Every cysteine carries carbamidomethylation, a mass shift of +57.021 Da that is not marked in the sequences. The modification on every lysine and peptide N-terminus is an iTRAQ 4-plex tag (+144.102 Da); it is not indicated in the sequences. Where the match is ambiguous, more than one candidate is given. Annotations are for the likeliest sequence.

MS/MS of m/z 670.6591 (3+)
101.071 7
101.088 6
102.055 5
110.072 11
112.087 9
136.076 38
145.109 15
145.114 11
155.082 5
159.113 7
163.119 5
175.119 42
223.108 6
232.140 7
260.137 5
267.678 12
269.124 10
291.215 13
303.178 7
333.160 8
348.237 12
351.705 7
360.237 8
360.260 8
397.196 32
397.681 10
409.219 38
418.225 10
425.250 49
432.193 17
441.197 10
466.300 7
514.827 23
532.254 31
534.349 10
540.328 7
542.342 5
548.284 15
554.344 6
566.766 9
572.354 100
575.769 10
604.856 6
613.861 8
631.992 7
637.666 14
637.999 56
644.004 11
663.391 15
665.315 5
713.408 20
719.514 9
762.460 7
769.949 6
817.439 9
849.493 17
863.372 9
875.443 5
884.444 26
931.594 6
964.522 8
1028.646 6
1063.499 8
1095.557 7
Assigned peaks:
y1	175.119
y3	534.349
y3^2	267.678
y4	663.391
y5	762.460
y6	849.493
y6^2	425.250
y7	964.522
y8	1095.557
y8^2	548.284
b1	232.140
b4-H3PO4^2	351.705
b5-H3PO4^2	409.219
b7-H3PO4	1063.499
b7-H3PO4^2	532.254
b8-H3PO4^2	575.769
prec-H3PO4^3	637.999
immonium E	102.055
immonium R-NH3	112.087
whole tag	145.109
Putative peptide: SKS(ph)EDMDSVESKR
P(correct): 0.65
Other contenders: S(ph)KSEDMDSVESKR (0.35)
Same sequence; the site is what is uncertain.
Observed mass: 2008.955 Da

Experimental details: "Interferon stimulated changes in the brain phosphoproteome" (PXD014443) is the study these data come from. The analysed material came from Mus musculus. Conditions of this sample: material: primary astrocytes; extract: singly phosphorylated peptides; fraction: 2. The proteins underwent trypsin digestion. Instrument used: Q Exactive.